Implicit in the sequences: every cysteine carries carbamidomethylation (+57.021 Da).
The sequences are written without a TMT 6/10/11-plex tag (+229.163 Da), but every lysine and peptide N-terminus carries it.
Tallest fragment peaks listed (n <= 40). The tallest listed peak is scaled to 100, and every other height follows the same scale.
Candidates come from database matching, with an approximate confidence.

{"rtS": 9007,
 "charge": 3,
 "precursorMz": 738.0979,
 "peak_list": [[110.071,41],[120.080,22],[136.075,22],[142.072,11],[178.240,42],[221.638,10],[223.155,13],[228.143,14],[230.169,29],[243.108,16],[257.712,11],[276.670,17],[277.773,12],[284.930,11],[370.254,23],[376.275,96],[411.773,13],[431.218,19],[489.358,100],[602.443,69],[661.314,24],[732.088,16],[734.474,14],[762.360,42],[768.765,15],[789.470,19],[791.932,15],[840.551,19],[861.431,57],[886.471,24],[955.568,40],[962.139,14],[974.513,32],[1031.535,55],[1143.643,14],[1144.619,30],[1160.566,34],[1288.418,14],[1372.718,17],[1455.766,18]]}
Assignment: GVCDTVLGLLDTHLIK (99%)
Chemical formula: C93[13C]8H172N22[15N]2O28S; Calculated mass: 2211.2703 Da; Share of listed intensity explained: 65%; Backbone bonds with an ion: 12 of 15; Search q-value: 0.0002; Residues whose order the peaks leave open: G1-D4
Explained peaks: 376.275 y(1), 489.358 y(2), 602.443 y(3), 370.254 y(4)++, 840.551 y(5), 955.568 y(6), 661.314 b(4), 762.360 b(5), 861.431 b(6), 974.513 b(7), 1031.535 b(8), 1144.619 b(9), 1372.718 b(11), 411.773 y(5)-H2O++, 1455.766 b(12)-H2O, 732.088 parent-H2O+++, 110.071 Imm-H, 230.169 intact tag

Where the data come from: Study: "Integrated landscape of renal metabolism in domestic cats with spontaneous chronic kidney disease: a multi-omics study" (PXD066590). The specimen is from Felis catus. Proteins were subjected to digestion with trypsin. Instrument = Orbitrap Fusion Lumos.